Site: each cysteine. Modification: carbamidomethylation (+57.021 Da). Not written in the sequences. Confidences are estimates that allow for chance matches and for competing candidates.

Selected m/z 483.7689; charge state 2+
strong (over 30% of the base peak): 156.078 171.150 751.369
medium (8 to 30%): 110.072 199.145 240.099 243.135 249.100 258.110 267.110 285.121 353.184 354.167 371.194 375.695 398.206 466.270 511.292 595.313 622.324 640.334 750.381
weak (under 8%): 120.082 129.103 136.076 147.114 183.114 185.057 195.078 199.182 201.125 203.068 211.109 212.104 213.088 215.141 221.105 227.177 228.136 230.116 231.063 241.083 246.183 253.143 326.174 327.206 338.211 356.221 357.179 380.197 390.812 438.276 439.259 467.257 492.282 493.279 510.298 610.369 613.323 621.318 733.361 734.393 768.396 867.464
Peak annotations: 156.078 = y1 +H; 285.121 = y2 +E; 398.206 = y3 +L; 511.292 = y4 +L; 640.334 = y5 +E; 768.396 = y6 +Q; 867.464 = y7 +V; 199.145 = b2 +VV; 327.206 = b3 +Q; 267.110 = y2-H2O; 380.197 = y3-H2O; 493.279 = y4-H2O; 622.324 = y5-H2O; 750.381 = y6-H2O; 751.369 = y6-NH3; 375.695 = y6-H2O²⁺; 171.150 = a2; 199.182 = internal LL-CO; 215.141 = internal EL-CO; 227.177 = internal LL; 228.136 = internal VQ; 230.116 = internal QE-CO; 240.099 = internal QE-H2O; 243.135 = internal EL; 258.110 = internal QE; 338.211 = internal ELL-H2O; 353.184 = internal QEL-H2O; 356.221 = internal ELL; 357.179 = internal VQE; 371.194 = internal QEL; 110.072 = immonium H
Putative peptide: VVQELLEH
Reliability: 0.99
Other possibilities: none close
Modifications: none
Molecular formula: C43H71N11O14
Error: +5.2 ppm
Bond coverage: 7 of 7
Protein: DNA-directed DNA/RNA polymerase mu (POLM, Q9NP87)
Position in protein: 212-219
Order taken from the database: none

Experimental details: The sample under study is from Homo sapiens. Fragmentation was done with HCD.